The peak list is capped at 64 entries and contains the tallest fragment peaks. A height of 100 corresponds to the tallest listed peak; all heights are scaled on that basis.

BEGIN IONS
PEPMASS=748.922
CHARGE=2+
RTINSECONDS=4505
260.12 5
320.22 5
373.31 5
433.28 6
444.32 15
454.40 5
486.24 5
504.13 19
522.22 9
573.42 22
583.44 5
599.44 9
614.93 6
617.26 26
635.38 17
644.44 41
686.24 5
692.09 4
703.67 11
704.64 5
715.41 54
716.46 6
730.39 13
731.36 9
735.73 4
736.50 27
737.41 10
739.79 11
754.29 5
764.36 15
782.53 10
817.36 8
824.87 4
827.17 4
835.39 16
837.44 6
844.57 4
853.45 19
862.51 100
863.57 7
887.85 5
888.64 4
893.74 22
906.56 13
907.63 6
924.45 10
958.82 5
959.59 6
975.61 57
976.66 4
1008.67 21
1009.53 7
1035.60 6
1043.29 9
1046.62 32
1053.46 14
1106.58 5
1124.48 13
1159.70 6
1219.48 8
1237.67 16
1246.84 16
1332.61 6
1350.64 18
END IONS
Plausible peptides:
1) SYSLALFAAEALLK, probability 0.99
Modifications: none | Elemental formula: C71H113N15O20 | Theoretical neutral mass: 1495.8286 Da | Explained intensity: 73% | Cleavages seen: 12 of 13 | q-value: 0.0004 | Neutral mass: 1495.829 Da | Order not fixed by the main ion series: S1-Y2
What each peak is: 260.12 -> y_2 | 373.31 -> y_3 | 444.32 -> y_4 | 573.42 -> y_5 | 644.44 -> y_6 | 715.41 -> y_7 | 862.51 -> y_8 | 975.61 -> y_9 | 1046.62 -> y_10 | 1159.70 -> y_11 | 1246.84 -> y_12 | 522.22 -> b_5 | 635.38 -> b_6 | 782.53 -> b_7 | 853.45 -> b_8 | 924.45 -> b_9 | 1053.46 -> b_10 | 1124.48 -> b_11 | 1237.67 -> b_12 | 1350.64 -> b_13 | 844.57 -> y_8-H2O | 614.93 -> y_12-H2O++ | 320.22 -> b_3-H2O | 433.28 -> b_4-H2O | 504.13 -> b_5-H2O | 617.26 -> b_6-H2O | 764.36 -> b_7-H2O | 835.39 -> b_8-H2O | 906.56 -> b_9-H2O | 1035.60 -> b_10-H2O | 1106.58 -> b_11-H2O | 739.79 -> p-H2O++ | 716.46 -> y_7 M+1 | 863.57 -> y_8 M+1 | 907.63 -> b_9-H2O M+1 | 976.66 -> y_9 M+1

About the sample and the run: Proteolysis: trypsin. Peptides were fragmented with CID and the spectra were recorded on LTQ Orbitrap Velos. MS2 resolution: low (0.5 m/z tolerance).